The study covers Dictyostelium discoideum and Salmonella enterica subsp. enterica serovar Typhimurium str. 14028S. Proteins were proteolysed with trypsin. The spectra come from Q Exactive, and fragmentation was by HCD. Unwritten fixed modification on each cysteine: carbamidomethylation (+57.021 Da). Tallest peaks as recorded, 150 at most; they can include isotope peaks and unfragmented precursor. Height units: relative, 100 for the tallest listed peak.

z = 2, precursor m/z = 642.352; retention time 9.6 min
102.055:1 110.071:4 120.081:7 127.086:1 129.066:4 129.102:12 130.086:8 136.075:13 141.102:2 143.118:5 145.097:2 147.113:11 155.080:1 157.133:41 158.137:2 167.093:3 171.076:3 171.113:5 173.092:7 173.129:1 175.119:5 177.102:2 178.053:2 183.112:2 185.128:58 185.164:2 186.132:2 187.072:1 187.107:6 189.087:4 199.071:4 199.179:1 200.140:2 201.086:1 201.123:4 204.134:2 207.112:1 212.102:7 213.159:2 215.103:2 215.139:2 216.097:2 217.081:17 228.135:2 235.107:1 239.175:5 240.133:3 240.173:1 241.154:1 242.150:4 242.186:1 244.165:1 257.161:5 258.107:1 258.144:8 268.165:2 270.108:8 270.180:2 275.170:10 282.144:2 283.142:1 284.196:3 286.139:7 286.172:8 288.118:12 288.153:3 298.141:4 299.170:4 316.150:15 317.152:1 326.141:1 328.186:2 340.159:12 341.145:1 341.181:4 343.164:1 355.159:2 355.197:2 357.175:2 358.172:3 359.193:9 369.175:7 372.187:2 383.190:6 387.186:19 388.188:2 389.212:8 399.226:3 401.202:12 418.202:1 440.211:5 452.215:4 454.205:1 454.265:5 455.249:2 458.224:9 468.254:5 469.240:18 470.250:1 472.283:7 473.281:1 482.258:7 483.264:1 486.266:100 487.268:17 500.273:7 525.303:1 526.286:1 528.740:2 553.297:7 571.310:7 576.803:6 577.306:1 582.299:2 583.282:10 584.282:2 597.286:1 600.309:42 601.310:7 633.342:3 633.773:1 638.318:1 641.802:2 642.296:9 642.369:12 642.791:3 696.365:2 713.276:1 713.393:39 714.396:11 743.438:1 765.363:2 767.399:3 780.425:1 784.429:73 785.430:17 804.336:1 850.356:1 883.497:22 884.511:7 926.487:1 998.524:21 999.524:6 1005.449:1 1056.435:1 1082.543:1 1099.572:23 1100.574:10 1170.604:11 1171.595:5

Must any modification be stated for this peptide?
Modifications to report: none.

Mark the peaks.
y1-H2O at 129.102, y1-NH3 at 130.086, int. VA-CO at 143.118, int. AT-CO at 145.097, y1 at 147.113, int. AT-H2O at 155.080, a2 at 157.133, a2 13C at 158.137, int. VA at 171.113, int. AT at 173.092, b2 at 185.128, b2 13C at 186.132, int. DV-CO at 187.107, int. TD-CO at 189.087, int. TD-H2O at 199.071, int. LN-CO at 200.140, int. NP at 212.102, int. DV at 215.103, int. TD at 217.081, int. LN at 228.135, y2-H2O at 257.161, y2-NH3 at 258.144, b3-H2O at 268.165, int. ATD-H2O at 270.108, y2 at 275.170, int. VAL at 284.196, int. DVA at 286.139, int. ATD at 288.118, int. TDV-H2O at 298.141, int. ALN at 299.170, int. TDV at 316.150, int. TDV 13C at 317.152, int. PNQ at 340.159, y3-NH3 at 372.187, b4-H2O at 383.190, int. ATDV at 387.186, int. ATDV 13C at 388.188, y3 at 389.212, int. DVAL at 399.226, b4 at 401.202, int. NPNQ at 454.205, y4-H2O at 468.254, y4-NH3 at 469.240, b5-H2O at 482.258, b5-H2O 13C at 483.264, y4 at 486.266, y4 13C at 487.268, b5 at 500.273, b6-H2O at 553.297, b6 at 571.310, y11-H2O 2+ at 576.803, y11-H2O 2+ 13C at 577.306, y5-NH3 at 583.282, y5-NH3 13C at 584.282, y5 at 600.309, y5 13C at 601.310, precursor-H2O 2+ at 633.342, y6-NH3 at 696.365, y6 at 713.393, y6 13C at 714.396, y7-NH3 at 767.399, b8-H2O at 780.425, y7 at 784.429, y7 13C at 785.430, y8 at 883.497, y9 at 998.524, y9 13C at 999.524, y10-NH3 at 1082.543, y10 at 1099.572, y10 13C at 1100.574, y11 at 1170.604

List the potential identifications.
IATDVALNPNQK
Conf.: 0.99

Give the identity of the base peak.
At m/z 486.266: y4, corresponding to the last 4 residues (PNQK), charge 1+.

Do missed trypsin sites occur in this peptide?
There are none.

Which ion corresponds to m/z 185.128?
m/z 185.128 represents b2, namely the first 2 residues (IA), charge 1+.

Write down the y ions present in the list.
y1, y2, y3, y4, y5, y6, y7, y8, y9, y10 and y11.